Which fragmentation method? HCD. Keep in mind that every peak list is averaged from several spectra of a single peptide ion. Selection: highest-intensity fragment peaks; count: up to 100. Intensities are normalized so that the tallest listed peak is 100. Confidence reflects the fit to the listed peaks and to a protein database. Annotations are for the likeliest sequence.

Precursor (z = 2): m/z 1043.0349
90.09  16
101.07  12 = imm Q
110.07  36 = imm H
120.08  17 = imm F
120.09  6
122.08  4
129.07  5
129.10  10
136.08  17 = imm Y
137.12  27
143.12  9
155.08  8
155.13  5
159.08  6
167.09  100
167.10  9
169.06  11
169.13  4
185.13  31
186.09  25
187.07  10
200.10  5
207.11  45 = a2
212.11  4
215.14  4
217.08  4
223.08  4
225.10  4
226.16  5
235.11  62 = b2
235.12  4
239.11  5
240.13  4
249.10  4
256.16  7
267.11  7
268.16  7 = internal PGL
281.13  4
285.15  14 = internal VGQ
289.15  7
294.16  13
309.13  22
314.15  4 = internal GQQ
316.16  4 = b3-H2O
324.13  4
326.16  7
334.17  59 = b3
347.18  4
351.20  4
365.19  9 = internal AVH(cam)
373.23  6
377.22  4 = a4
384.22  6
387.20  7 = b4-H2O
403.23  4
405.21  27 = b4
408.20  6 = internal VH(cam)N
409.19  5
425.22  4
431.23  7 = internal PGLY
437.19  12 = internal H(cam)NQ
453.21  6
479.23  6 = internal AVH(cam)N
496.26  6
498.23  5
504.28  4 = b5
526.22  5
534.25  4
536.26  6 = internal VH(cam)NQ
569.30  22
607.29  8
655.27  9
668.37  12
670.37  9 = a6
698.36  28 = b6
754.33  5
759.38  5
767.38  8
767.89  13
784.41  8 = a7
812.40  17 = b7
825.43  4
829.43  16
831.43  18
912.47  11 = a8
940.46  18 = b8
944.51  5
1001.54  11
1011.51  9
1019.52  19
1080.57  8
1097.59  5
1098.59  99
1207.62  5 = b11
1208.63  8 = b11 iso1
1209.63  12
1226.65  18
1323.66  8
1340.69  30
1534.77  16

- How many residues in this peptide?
  It contains 18 residues.

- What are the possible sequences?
  - SFVAVH(cam)NQPGLYVGQQAR(cam) | very strong, 99%